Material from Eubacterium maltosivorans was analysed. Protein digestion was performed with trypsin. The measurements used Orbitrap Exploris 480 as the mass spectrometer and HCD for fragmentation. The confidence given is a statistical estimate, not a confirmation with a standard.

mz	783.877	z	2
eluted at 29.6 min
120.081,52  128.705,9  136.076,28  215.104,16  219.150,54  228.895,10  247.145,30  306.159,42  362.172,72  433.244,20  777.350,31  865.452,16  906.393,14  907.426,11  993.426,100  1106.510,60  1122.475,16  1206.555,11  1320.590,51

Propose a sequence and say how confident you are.
FVDVLSENEIDMR
How sure: very strong
Other possibilities: n/a

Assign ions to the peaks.
y(2) +MR = 306.159; y(6) = 777.350; y(7) +E = 906.393; y(8) +S = 993.426; y(9) +L = 1106.510; y(11) +DV = 1320.590; b(2) +FV = 247.145; b(3) +D = 362.172; a(2) = 219.150; int. VD = 215.104; F immonium = 120.081

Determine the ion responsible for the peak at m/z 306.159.
mz=306.159; ion=y(2); description=the last 2 residues (MR), charge 1+